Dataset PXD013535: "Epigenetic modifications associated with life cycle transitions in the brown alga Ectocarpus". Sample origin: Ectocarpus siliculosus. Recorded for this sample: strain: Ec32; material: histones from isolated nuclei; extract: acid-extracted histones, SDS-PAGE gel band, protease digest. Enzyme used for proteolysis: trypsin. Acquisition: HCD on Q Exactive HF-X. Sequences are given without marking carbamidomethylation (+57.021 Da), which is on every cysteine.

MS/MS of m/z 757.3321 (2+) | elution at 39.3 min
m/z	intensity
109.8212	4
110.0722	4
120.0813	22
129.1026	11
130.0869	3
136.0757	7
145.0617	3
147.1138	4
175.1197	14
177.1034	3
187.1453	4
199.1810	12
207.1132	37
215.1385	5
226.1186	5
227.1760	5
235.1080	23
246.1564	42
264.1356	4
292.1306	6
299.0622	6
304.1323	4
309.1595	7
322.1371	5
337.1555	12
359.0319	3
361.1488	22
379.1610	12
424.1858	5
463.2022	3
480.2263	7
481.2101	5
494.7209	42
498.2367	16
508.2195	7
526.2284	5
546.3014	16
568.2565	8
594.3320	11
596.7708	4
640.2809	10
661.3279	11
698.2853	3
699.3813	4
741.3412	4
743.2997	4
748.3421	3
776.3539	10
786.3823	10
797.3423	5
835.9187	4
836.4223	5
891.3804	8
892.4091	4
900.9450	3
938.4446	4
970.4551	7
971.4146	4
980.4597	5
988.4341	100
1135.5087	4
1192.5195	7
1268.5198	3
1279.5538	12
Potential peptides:
  SFSGFPDDDGKDAR [0.99]
Elemental formula: C64H92N18O25
Cleavages seen: 10 of 13
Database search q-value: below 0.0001
Source protein: Similar to DEK oncogene (DNA binding) (Esi_0042_0039, D7G0W0)
Taxon: Ectocarpus siliculosus
Precursor neutral mass: 1512.650 Da
Peak identities:
  988.43 y9
  246.16 y2
  494.72 y9 2+
  207.11 a2
  235.11 b2
  120.08 imm(F)
  361.15 b4-H2O
  546.30 y5
  498.24 a5
  175.12 y1
  379.16 b4
  1279.55 y12
  661.33 y6
  776.35 y7
  640.28 y12 2+
  891.38 y8
  568.26 y10 2+
  508.22 b5-H2O
  1192.52 y11
  292.13 internal-FSG
  526.23 b5
  322.14 b3
  971.41 y9-NH3
  1135.51 y10
  596.77 y11 2+
  304.13 b3-H2O
  1268.52 b12
  145.06 internal-SG